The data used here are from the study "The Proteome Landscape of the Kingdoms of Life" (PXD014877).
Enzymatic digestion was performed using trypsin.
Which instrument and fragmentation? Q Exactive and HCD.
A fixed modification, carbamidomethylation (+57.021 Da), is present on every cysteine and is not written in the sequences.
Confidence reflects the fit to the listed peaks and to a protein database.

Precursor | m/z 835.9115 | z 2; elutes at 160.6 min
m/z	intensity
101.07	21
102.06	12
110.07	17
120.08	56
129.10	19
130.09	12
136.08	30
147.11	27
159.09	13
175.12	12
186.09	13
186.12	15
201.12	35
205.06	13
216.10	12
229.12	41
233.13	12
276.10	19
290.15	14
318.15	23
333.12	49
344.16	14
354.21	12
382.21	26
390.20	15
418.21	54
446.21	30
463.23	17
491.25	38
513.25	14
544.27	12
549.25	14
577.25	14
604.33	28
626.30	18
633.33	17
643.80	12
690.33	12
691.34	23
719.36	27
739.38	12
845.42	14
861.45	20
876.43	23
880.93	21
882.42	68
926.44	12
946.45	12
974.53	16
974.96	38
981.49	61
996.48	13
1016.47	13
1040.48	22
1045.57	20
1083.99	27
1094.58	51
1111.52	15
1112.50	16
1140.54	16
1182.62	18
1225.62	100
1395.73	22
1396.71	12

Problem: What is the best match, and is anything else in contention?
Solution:
* GAM[Oxidation]GIMLVYDITNEK	0.99

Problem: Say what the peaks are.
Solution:
101.07: a2
102.06: Imm-E
129.10: y1-H2O
130.09: y1-NH3
136.08: Imm-Y
147.11: y1
201.12: int(DI-CO)
205.06: int(M[Oxidation]G)
216.10: int(TN)
229.12: int(DI)
276.10: b3
318.15: int(M[Oxidation]GI)
333.12: b4
382.21: b5-CH4SO
390.20: y3
418.21: a5
446.21: b5
491.25: y4
513.25: b6-CH4SO
549.25: a6
577.25: b6
604.33: y5
690.33: b7
719.36: y6
882.42: y7
981.49: y8
1094.58: y9
1225.62: y10
1395.73: y12

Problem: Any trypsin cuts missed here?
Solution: None.